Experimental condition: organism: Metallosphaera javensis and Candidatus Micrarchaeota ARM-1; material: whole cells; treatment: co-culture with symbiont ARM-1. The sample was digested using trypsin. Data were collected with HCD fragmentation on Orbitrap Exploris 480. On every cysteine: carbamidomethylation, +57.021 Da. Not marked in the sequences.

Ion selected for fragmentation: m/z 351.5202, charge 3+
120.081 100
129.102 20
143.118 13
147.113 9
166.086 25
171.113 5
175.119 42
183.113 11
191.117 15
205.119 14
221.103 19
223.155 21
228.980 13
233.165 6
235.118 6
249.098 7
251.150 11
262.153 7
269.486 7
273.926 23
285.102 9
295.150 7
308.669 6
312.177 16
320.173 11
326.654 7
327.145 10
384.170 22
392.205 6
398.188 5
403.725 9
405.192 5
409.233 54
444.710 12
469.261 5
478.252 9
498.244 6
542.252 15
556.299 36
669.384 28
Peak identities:
ion	m/z
y1	175.119
y2	312.177
y3	409.233
y3 2+	205.119
y4	556.299
y5	669.384
y6 2+	403.725
y6 3+	269.486
b3	384.170
y2-NH3	295.150
y3-NH3	392.205
b2-CH4SO	183.113
b3-CH4SO	320.173
internal-HI-CO	223.155
internal-PH	235.118
internal-HI	251.150
internal-M[Oxidation]H	285.102
internal-M[Oxidation]HI	398.188
imm F	120.081
ID: VM[Oxidation]HIFPHR
Reliability: 99%
Chemical formula: C48H73N15O10S
Calculated monoisotopic mass: 1051.5386 Da
Matched intensity: 64%
Stretches of unproven order: V1-M2